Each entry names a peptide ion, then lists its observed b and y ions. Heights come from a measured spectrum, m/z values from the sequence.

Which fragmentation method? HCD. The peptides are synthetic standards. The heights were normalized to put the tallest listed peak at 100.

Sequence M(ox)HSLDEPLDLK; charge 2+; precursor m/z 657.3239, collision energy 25
147.113 | 21 <y1>
260.197 | 76 <y2>
285.102 | 100 <b2>
365.147 | 1 <b6++>
372.134 | 23 <b3>
375.224 | 12 <y3>
413.674 | 3 <b7++>
415.219 | 1 <y7++>
470.216 | 1 <b8++>
485.218 | 7 <b4>
488.308 | 1 <y4>
527.729 | 8 <b9++>
583.806 | 16 <y10++>
585.361 | 28 <y5>
600.245 | 19 <b5>
714.403 | 14 <y6>
729.287 | 19 <b6>
826.340 | 1 <b7>
829.430 | 12 <y7>
939.424 | 3 <b8>
942.514 | 14 <y8>
1029.546 | 44 <y9>
1054.451 | 21 <b9>
1166.605 | 3 <y10>
1167.535 | 5 <b10>

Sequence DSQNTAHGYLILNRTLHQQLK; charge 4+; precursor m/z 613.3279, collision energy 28
147.113 | 6 <y1>
203.066 | 26 <b2>
260.197 | 4 <y2>
327.190 | 1 <y5++>
331.125 | 3 <b3>
377.659 | 1 <b7++>
388.255 | 2 <y3>
417.582 | 2 <y10+++>
445.168 | 2 <b4>
455.277 | 4 <y11+++>
487.702 | 1 <b9++>
492.972 | 2 <y12+++>
516.314 | 4 <y4>
546.215 | 1 <b5>
566.333 | 2 <y14+++>
569.328 | 10 <y9++>
612.020 | 28 <y15+++>
625.870 | 34 <y10++>
635.699 | 18 <y16+++>
653.373 | 5 <y5>
669.381 | 33 <y17+++>
682.412 | 31 <y11++>
707.396 | 100 <y18+++>
731.038 | 1 <b19+++>
738.954 | 15 <y12++>
750.082 | 37 <y19+++>
779.092 | 8 <y20+++>
820.486 | 7 <y13++>
848.996 | 35 <y14++>
917.526 | 15 <y15++>
953.044 | 6 <y16++>
974.396 | 3 <b9>
1003.568 | 3 <y17++>
1060.590 | 1 <y18++>
1087.480 | 3 <b10>

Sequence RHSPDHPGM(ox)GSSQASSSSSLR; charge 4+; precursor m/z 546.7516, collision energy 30
175.119 | 7 <y1>
365.673 | 9 <b6++>
375.235 | 20 <y3>
392.505 | 18 <b11+++>
421.516 | 21 <b12+++>
462.267 | 52 <y4>
464.202 | 11 <b13+++>
487.881 | 21 <b14+++>
544.738 | 18 <b10++>
549.299 | 79 <y5>
588.254 | 29 <b11++>
631.770 | 43 <b12++>
636.331 | 100 <y6>
695.799 | 97 <b13++>
723.363 | 82 <y7>
730.338 | 30 <b6>
731.318 | 73 <b14++>
794.400 | 36 <y8>

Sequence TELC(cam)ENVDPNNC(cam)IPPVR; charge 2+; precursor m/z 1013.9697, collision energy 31
175.119 | 8 <y1>
231.098 | 14 <b2>
344.182 | 8 <b3>
371.240 | 8 <y3>
468.293 | 100 <y4>
504.212 | 4 <b4>
581.377 | 4 <y5>
633.255 | 4 <b5>
741.408 | 3 <y6>
747.298 | 3 <b6>
846.366 | 11 <b7>
855.451 | 5 <y7>
898.925 | 1 <y15++>
961.393 | 7 <b8>
969.493 | 1 <y8>
1066.546 | 77 <y9>
1181.573 | 43 <y10>
1280.642 | 9 <y11>
1394.685 | 10 <y12>
1446.562 | 1 <b12>
1523.727 | 6 <y13>
1559.646 | 2 <b13>
1683.758 | 3 <y14>

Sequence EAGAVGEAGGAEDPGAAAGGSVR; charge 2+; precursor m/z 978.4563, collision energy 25
175.119 | 9 <y1>
201.087 | 3 <b2>
258.108 | 12 <b3>
274.187 | 4 <y2>
329.146 | 41 <b4>
361.219 | 4 <y3>
418.241 | 7 <y4>
428.214 | 31 <b5>
475.262 | 29 <y5>
485.235 | 13 <b6>
546.299 | 23 <y6>
607.792 | 1 <y14++>
614.278 | 19 <b7>
617.337 | 22 <y7>
636.302 | 1 <y15++>
671.821 | 3 <y16++>
685.315 | 19 <b8>
688.374 | 4 <y8>
736.342 | 1 <y17++>
742.337 | 7 <b9>
745.395 | 4 <y9>
764.853 | 8 <y18++>
799.358 | 6 <b10>
814.387 | 13 <y19++>
842.448 | 100 <y10>
849.906 | 1 <y20++>
870.395 | 8 <b11>
878.416 | 5 <y21++>
913.935 | 1 <y22++>
957.475 | 21 <y11>
999.438 | 5 <b12>
1086.517 | 17 <y12>
1114.465 | 11 <b13>
1157.555 | 8 <y13>
1211.517 | 1 <b14>
1214.576 | 15 <y14>
1268.539 | 1 <b15>
1271.597 | 39 <y15>
1339.576 | 2 <b16>
1342.635 | 26 <y16>
1410.613 | 2 <b17>
1471.677 | 6 <y17>
1481.650 | 2 <b18>
1528.699 | 26 <y18>
1627.767 | 3 <y19>

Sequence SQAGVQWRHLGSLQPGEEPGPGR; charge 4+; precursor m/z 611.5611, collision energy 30
175.119 | 3 <y1>
193.611 | 1 <y4++>
216.098 | 9 <b2>
232.140 | 1 <y2>
242.137 | 19 <y5++>
287.135 | 1 <b3>
329.193 | 5 <y3>
386.215 | 10 <y4>
443.225 | 4 <b5>
448.217 | 17 <y9++>
483.267 | 56 <y5>
516.939 | 3 <b14+++>
568.297 | 2 <b16+++>
582.307 | 5 <b10++>
610.818 | 2 <b11++>
611.311 | 100 <b17+++>
612.304 | 93 <y12++>
612.310 | 93 <y6>
654.326 | 9 <b18+++>
654.334 | 9 <b12++>
710.876 | 12 <b13++>
741.353 | 5 <y7>
774.905 | 42 <b14++>
798.374 | 5 <y8>
823.432 | 4 <b15++>
843.937 | 2 <y16++>
851.942 | 4 <b16++>
895.427 | 13 <y9>
916.464 | 6 <b17++>
980.985 | 3 <b18++>
1163.607 | 2 <b10>
1548.803 | 1 <b14>

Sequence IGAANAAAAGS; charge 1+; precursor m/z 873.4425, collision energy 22
171.113 | 1 <b2>
234.108 | 1 <y3>
242.150 | 1 <b3>
305.146 | 1 <y4>
313.187 | 3 <b4>
376.183 | 2 <y5>
427.230 | 10 <b5>
447.220 | 6 <y6>
498.267 | 26 <b6>
561.263 | 10 <y7>
569.304 | 52 <b7>
632.300 | 5 <y8>
640.341 | 77 <b8>
703.337 | 3 <y9>
711.378 | 100 <b9>
760.358 | 2 <y10>
768.400 | 36 <b10>

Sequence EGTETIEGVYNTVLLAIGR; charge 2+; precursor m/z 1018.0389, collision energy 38
175.119 | 82 <y1>
187.071 | 57 <b2>
232.140 | 89 <y2>
288.119 | 72 <b3>
345.224 | 64 <y3>
416.262 | 100 <y4>
417.162 | 20 <b4>
518.209 | 19 <b5>
529.346 | 57 <y5>
642.430 | 45 <y6>
741.498 | 25 <y7>
842.546 | 22 <y8>
956.589 | 42 <y9>
1119.652 | 100 <y10>
1218.720 | 13 <y11>
1275.742 | 83 <y12>
1404.785 | 74 <y13>
1517.869 | 19 <y14>
1618.916 | 9 <y15>

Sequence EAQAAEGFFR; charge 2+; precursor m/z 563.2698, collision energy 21
175.119 | 14 <y1>
201.087 | 12 <b2>
322.187 | 18 <y2>
329.146 | 26 <b3>
400.183 | 14 <b4>
463.230 | 46 <y8++>
469.256 | 7 <y3>
471.220 | 10 <b5>
498.749 | 5 <y9++>
526.277 | 79 <y4>
600.262 | 8 <b6>
655.320 | 100 <y5>
726.357 | 92 <y6>
797.394 | 94 <y7>
804.352 | 3 <b8>
925.453 | 17 <y8>

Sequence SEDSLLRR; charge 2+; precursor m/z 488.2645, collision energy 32
175.119 | 29 <y1>
217.082 | 22 <b2>
279.198 | 2 <y4++>
322.714 | 100 <y5++>
331.220 | 2 <y2>
332.109 | 8 <b3>
380.227 | 36 <y6++>
419.141 | 4 <b4>
444.304 | 4 <y3>
444.749 | 5 <y7++>
532.225 | 2 <b5>
557.388 | 2 <y4>
644.420 | 3 <y5>
645.309 | 1 <b6>
759.447 | 4 <y6>
801.410 | 11 <b7>

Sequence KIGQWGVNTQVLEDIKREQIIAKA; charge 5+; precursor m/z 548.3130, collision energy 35
145.097 | 1 <y3++>
218.150 | 53 <y2>
242.186 | 14 <b2>
289.187 | 34 <y3>
299.208 | 5 <b3>
307.176 | 8 <b5++>
335.687 | 26 <b6++>
390.584 | 49 <y10+++>
402.271 | 13 <y4>
427.266 | 23 <b4>
428.926 | 6 <y11+++>
464.782 | 11 <y8++>
471.940 | 11 <y12+++>
492.767 | 14 <b9++>
509.635 | 43 <y13+++>
515.355 | 3 <y5>
528.830 | 18 <y9++>
542.658 | 41 <y14+++>
585.372 | 30 <y10++>
613.346 | 24 <b5>
619.026 | 19 <y16+++>
642.885 | 22 <y11++>
657.041 | 10 <y17+++>
662.872 | 10 <b12++>
670.367 | 100 <b6>
707.407 | 52 <y12++>
763.949 | 80 <y13++>
769.436 | 47 <b7>
813.483 | 56 <y14++>
877.512 | 18 <y15++>
883.478 | 12 <b8>
883.501 | 12 <b23+++>
928.036 | 6 <y16++>
928.557 | 5 <y8>
985.057 | 4 <y17++>